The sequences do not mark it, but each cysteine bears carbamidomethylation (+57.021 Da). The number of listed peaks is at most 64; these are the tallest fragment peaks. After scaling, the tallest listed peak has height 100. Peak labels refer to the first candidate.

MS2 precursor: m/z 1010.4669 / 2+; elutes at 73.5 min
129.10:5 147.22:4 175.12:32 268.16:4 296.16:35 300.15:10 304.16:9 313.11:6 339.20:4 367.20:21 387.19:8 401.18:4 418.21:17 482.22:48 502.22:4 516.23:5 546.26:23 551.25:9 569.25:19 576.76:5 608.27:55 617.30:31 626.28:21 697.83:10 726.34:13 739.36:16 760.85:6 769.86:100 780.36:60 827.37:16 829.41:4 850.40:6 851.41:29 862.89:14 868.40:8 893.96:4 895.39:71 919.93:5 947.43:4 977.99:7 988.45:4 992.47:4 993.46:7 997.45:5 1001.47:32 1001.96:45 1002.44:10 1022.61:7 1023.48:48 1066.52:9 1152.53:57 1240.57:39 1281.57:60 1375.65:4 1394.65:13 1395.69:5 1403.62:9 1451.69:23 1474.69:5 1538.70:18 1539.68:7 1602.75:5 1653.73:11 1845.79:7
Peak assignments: 175.12 = y1 +R | 304.16 = y2 +E | 418.21 = y3 +N | 546.26 = y4 +Q | 617.30 = y5 +A | 780.36 = y6 +Y | 895.39 = y7 +D | 1023.48 = y8 +K | 1152.53 = y9 +E | 576.76 = y9^2+ | 1281.57 = y10 +E | 1394.65 = y11 +L | 697.83 = y11^2+ | 1451.69 = y12 +G | 726.34 = y12^2+ | 1538.70 = y13 +S | 769.86 = y13^2+ | 1653.73 = y14 +D | 827.37 = y14^2+ | 862.89 = y15^2+ +A | 296.16 = b3 +[-17.0265]-QAL | 367.20 = b4 +A | 482.22 = b5 +D | 569.25 = b6 +S | 626.28 = b7 +G | 739.36 = b8 +L | 868.40 = b9 +E | 997.45 = b10 +E | 1240.57 = b12 +KD | 1403.62 = b13 +Y | 401.18 = y3-17 | 760.85 = y13-18^2+ | 551.25 = b6-18 | 608.27 = b7-18 | 850.40 = b9-18 | 268.16 = a3 | 1001.47 = precursor-18^2+ | 1001.96 = precursor-17^2+ | 300.15 = internal-LAD | 387.19 = internal-EEK | 502.22 = internal-EEKD
Candidate: [-17.0265]-QALADSGLEEKDYAQNER (low, 50%); else [-17.0265]-QAIADSGLEEKDYAQNER (low, 50%)

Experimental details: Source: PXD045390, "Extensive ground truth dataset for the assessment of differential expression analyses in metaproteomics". The proteins were cleaved with trypsin. Mass spectrometer Orbitrap Exploris 480, fragmentation HCD.